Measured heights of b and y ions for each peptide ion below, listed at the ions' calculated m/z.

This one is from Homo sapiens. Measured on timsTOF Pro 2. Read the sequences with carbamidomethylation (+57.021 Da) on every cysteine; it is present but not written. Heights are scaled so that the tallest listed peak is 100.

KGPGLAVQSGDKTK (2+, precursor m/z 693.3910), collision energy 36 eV
623.388:64 = b7
763.394:81 = y7
862.463:93 = y8
1010.527:100 = b11
1046.584:67 = y10

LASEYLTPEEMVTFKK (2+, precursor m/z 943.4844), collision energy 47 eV
272.160:62 = b3
275.208:48 = y2
401.203:69 = b4
523.324:47 = y4
564.266:21 = b5
622.392:21 = y5
677.350:100 = b6
753.433:22 = y6
778.398:28 = b7
875.451:13 = b8
1108.571:70 = y9
1209.618:29 = y10
1322.702:27 = y11
1485.766:46 = y12

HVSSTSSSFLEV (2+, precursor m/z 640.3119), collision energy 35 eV
324.167:32 = b3
512.246:87 = b5
594.313:79 = y5
686.310:57 = b7
773.342:71 = b8
920.411:45 = b9
1033.495:100 = b10
1162.537:96 = b11

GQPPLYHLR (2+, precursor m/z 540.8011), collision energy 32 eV
380.193:75 = b4
588.325:61 = y4
701.409:71 = y5
798.462:45 = y6
895.515:100 = y7

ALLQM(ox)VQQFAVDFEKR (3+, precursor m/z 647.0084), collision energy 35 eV
298.213:46 = b3
570.296:69 = y9^2
573.307:37 = b5
579.325:37 = y4
634.325:61 = y10^2
672.375:50 = b6
694.352:79 = y5
757.377:39 = y12^2
793.420:99 = y6
821.406:16 = y13^2
864.457:25 = y7
877.948:34 = y14^2
928.492:36 = b8
934.490:100 = y15^2
1011.526:31 = y8
1139.584:41 = y9
1267.643:25 = y10

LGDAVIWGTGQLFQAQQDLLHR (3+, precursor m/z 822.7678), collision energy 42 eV
490.767:100 = y8^2
653.373:25 = y5
755.409:39 = b7
856.447:79 = y15^2
909.490:60 = y7
913.478:44 = b9
980.527:39 = y8
1006.029:88 = y17^2
1255.654:57 = y10

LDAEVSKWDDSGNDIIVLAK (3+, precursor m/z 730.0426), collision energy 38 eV
229.118:63 = b2
331.234:56 = y3
430.302:72 = y4
543.386:53 = y5
656.471:72 = y6
709.315:98 = b13^2
743.393:11 = b7
771.497:37 = y7
823.371:100 = b15^2
830.931:57 = y15^2
880.465:55 = y16^2
885.540:49 = y8
942.562:34 = y9
944.986:57 = y17^2
980.505:95 = y18^2
1029.594:23 = y10
1038.018:83 = y19^2
1144.621:86 = y11
1645.734:23 = b15

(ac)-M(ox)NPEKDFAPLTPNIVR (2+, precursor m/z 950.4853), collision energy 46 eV
401.149:53 = b3
530.192:36 = b4
598.367:100 = y5
699.415:36 = y6
773.313:51 = b6
812.499:56 = y7
909.552:66 = y8
920.382:34 = b7
980.589:39 = y9
991.419:43 = b8
1127.657:17 = y10
1201.556:47 = b10
1242.684:28 = y11
1302.604:25 = b11
1370.779:41 = y12
1513.699:9 = b13

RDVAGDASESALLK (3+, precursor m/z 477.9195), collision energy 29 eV
371.204:100 = b3
442.241:22 = b4
499.262:98 = b5
531.350:50 = y5
614.289:77 = b6
660.393:69 = y6
685.326:63 = b7
747.425:48 = y7
818.462:51 = y8
901.401:50 = b9

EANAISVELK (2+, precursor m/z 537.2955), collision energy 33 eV
389.239:95 = y3
488.308:47 = y4
499.251:100 = b5
575.340:96 = y5
688.424:48 = y6
759.461:79 = y7
873.504:33 = y8

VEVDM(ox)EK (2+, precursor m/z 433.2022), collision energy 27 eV
229.118:12 = b2
276.155:21 = y2
423.191:22 = y3
443.214:16 = b4
538.218:38 = y4
637.286:36 = y5
719.292:17 = b6
766.329:100 = y6

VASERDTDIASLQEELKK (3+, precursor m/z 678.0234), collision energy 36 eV
388.292:36 = y3
437.699:13 = b8^2
487.779:35 = y8^2
517.334:38 = y4
523.298:36 = y9^2
529.759:29 = b10^2
573.275:40 = b11^2
579.840:36 = y10^2
646.377:30 = y5
658.315:17 = b6
693.847:81 = b13^2
758.368:39 = b14^2
759.363:36 = b7
774.436:76 = y6
822.889:34 = b15^2
823.441:41 = y14^2
874.390:100 = b8
887.520:50 = y7
887.963:71 = y15^2
931.479:30 = y16^2
966.997:36 = y17^2
974.552:33 = y8
987.474:61 = b9
1045.589:47 = y9
1058.511:30 = b10
1145.543:37 = b11
1158.673:38 = y10
1258.627:15 = b12
1515.729:17 = b14

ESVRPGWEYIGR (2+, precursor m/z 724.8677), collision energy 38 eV
316.150:99 = b3
472.251:98 = b4
508.288:28 = y4
812.405:100 = b7
880.431:76 = y7
941.448:97 = b8
977.484:49 = y8
1217.595:24 = b10